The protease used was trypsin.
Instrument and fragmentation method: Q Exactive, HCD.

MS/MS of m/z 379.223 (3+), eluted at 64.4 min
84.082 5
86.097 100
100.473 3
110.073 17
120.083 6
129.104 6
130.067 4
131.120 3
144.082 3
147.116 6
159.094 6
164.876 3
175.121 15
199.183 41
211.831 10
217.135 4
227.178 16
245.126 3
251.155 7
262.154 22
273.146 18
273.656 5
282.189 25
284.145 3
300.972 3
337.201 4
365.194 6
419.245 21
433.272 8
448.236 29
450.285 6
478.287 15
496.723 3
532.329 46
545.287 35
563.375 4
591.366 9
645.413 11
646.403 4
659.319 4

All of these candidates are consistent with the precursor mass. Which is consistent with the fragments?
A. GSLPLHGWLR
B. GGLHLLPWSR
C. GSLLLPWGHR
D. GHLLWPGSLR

B

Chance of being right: 0.99
Peak identities:
mz,ion
86.097,immonium L/I
110.073,immonium H
159.094,immonium W
175.121,y(1)
199.183,internal-LL-CO
227.178,internal-LL
245.126,y(2)-NH3
251.155,internal-LH
262.154,y(2)
273.146,y(4)++
337.201,a(4)
365.194,b(4)
448.236,y(3)
450.285,a(5)
478.287,b(5)
545.287,y(4)
563.375,a(6)
591.366,b(6)